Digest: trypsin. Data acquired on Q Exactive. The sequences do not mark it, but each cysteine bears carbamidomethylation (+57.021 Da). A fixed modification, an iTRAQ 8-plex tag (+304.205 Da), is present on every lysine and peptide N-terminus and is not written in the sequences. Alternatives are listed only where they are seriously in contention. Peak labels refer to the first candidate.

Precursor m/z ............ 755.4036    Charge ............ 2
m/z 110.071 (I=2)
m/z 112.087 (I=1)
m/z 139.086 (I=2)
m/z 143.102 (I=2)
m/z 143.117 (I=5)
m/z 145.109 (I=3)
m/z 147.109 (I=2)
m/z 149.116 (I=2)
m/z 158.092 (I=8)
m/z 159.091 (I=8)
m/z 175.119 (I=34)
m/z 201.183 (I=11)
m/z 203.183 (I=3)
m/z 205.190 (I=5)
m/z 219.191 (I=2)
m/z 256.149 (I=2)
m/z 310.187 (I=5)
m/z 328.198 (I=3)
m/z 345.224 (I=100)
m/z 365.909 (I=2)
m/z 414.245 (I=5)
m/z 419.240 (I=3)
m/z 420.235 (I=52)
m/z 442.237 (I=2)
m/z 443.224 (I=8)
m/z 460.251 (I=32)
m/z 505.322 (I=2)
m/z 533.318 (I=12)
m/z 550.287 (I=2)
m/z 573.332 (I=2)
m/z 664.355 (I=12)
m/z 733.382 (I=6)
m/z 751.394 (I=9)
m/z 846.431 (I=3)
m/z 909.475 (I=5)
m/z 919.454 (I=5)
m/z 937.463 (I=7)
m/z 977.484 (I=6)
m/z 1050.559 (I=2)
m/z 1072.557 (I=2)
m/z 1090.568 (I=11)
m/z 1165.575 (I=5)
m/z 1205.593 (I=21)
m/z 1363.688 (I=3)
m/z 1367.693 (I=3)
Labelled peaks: y1 +R (175.12) | y3 +GI (345.22) | y4 +N[Deamidated] (460.25) | y5 +I (573.33) | y7 +SW (846.43) | y8 +M (977.48) | y9 +L (1090.57) | b1 +D (420.24) | b2 +L (533.32) | b3 +M (664.36) | b4 +S (751.39) | b5 +W (937.46) | b6 +I (1050.56) | b7 +N[Deamidated] (1165.58) | y1-17 (158.09) | y3-17 (328.20) | y4-18 (442.24) | y4-17 (443.22) | y9-18 (1072.56) | b4-18 (733.38) | b5-18 (919.45) | b8-17 (1205.59) | a2 (505.32) | a5 (909.48) | imm R-17 (112.09) | imm W (159.09)
Best match: DLMSWIN[Deamidated]GIR - very high
Modified residues: deamidation on N7
Monoisotopic mass: 1508.7964 Da
Explained intensity: 85%
Bonds covered: 8 of 9
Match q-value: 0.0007
Neutral mass: 1508.793 Da
Order taken from the database: G8-I9